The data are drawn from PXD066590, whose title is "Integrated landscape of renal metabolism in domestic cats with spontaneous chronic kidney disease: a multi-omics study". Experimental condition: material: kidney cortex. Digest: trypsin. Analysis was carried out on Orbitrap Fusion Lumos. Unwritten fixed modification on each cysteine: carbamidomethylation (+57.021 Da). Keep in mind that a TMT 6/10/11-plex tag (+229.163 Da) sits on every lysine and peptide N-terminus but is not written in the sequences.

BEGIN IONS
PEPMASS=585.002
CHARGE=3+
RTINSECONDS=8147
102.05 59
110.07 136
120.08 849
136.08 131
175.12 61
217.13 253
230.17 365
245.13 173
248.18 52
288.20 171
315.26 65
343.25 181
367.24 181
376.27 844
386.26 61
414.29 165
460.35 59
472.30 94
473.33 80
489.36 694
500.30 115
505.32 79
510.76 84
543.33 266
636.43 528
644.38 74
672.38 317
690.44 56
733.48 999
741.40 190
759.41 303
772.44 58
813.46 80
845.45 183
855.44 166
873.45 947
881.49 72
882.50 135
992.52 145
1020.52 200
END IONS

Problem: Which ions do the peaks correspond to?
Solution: 102.05 = imm(E) | 120.08 = imm(F) | 217.13 = internal FP-CO | 230.17 = whole tag | 245.13 = internal FP | 315.26 = a1 | 343.25 = b1 | 367.24 = y4^2+ | 376.27 = y1 | 414.29 = b2 | 489.36 = y2 | 543.33 = b3 | 636.43 = y3 | 644.38 = a4 | 672.38 = b4 | 733.48 = y4 | 741.40 = b5-H2O | 759.41 = b5 | 845.45 = a6 | 855.44 = b6-H2O | 873.45 = b6 | 992.52 = a7 | 1020.52 = b7

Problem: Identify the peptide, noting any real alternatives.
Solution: IAEESNFPFIK - 0.99

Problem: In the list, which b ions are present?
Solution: b1, b2, b3, b4, b5, b6 and b7.

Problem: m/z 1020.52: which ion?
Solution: The peak at m/z 1020.52 is assigned to b7, which represents the first 7 residues (IAEESNF), charge 1+.

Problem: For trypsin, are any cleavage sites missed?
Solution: No, none.